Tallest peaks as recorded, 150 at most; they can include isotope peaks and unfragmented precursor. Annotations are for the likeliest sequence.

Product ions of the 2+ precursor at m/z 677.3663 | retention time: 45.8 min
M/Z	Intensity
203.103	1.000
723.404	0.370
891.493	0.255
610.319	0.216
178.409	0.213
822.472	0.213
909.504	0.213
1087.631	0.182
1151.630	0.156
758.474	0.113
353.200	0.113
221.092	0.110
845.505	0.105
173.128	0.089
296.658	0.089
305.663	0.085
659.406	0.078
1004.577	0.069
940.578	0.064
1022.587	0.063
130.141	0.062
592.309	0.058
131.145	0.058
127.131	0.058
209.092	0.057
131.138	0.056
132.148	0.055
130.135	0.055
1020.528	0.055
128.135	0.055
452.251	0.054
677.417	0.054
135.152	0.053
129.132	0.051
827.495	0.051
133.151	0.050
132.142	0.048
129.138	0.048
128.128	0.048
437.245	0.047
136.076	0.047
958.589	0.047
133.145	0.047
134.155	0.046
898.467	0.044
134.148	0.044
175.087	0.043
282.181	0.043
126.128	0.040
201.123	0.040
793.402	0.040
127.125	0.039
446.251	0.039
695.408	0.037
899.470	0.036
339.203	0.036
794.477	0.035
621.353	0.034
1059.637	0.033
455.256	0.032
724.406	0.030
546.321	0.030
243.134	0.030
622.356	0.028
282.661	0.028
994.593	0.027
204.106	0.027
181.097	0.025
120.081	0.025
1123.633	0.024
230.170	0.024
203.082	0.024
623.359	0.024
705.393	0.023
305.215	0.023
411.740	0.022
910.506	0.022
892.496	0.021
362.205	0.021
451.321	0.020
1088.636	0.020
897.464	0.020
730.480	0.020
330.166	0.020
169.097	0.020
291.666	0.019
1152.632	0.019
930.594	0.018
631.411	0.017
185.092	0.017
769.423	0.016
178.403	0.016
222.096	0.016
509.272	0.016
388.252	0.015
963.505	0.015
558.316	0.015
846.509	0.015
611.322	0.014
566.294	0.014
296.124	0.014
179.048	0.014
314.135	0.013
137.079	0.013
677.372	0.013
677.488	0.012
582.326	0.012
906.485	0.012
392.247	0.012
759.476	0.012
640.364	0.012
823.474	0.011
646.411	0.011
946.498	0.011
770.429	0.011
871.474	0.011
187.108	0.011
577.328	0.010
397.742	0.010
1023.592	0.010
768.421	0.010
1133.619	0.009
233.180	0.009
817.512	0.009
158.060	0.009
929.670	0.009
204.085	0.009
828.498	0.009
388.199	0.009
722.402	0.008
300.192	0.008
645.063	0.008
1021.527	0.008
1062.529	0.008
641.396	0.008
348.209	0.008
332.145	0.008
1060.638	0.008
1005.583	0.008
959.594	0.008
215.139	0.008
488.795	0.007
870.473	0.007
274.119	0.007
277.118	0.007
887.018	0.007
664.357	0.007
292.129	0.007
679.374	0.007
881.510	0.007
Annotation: 203.103: y_2 +PS, 332.145: y_3 +E, 452.251: b_1 +[TMTpro]-M[Oxidation], 509.272: b_2 +G, 610.319: b_3 +T, 723.404: b_4 +L, 822.472: b_5 +V, 909.504: b_6 +S, 1022.587: b_7 +L, 1151.630: b_8 +E, 185.092: y_2-H2O, 314.135: y_3-H2O, 546.321: b_3-CH4SO, 592.309: b_3-H2O, 659.406: b_4-CH4SO, 705.393: b_4-H2O, 758.474: b_5-CH4SO, 845.505: b_6-CH4SO, 891.493: b_6-H2O, 958.589: b_7-CH4SO, 1004.577: b_7-H2O, 1087.631: b_8-CH4SO, 1133.619: b_8-H2O, 582.326: a_3, 695.408: a_4, 794.477: a_5, 881.510: a_6, 994.593: a_7, 1123.633: a_8, 169.097: internal VS-H2O, 173.128: internal SL-CO, 187.108: internal VS, 201.123: internal SL, 215.139: internal TL, 243.134: internal LE, 282.181: internal LVS-H2O, 300.192: internal LVS, 330.166: internal SLE, 305.215: intact tag, 126.128: tag reporter, 127.125: tag reporter, 127.131: tag reporter, 128.128: tag reporter, 128.135: tag reporter, 129.132: tag reporter, 129.138: tag reporter, 130.135: tag reporter, 130.141: tag reporter, 131.138: tag reporter, 131.145: tag reporter, 132.142: tag reporter, 132.148: tag reporter, 133.145: tag reporter, 133.151: tag reporter, 134.148: tag reporter, 134.155: tag reporter, 135.152: tag reporter, 204.106: y_2 13C, 611.322: b_3 13C, 724.406: b_4 13C, 759.476: b_5-CH4SO 13C, 823.474: b_5 13C, 846.509: b_6-CH4SO 13C, 892.496: b_6-H2O 13C, 910.506: b_6 13C, 959.594: b_7-CH4SO 13C, 1005.583: b_7-H2O 13C, 1023.592: b_7 13C, 1088.636: b_8-CH4SO 13C, 1152.632: b_8 13C
Rank 1: [TMTpro]-M[Oxidation]GTLVSLEPS - 0.99
Mods: a TMTpro tag on the N-terminus and oxidation on M1
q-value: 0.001
Source protein: Proteasome assembly chaperone 3 (PSMG3, Q9BT73)
Neutral mass: 1352.718 Da
Specificity: one end was not made by the enzyme
Stretches of unproven order: P9-S10

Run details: The material is from Homo sapiens. Enzyme: trypsin. Peptides were fragmented with HCD and the spectra were recorded on Orbitrap Fusion Lumos.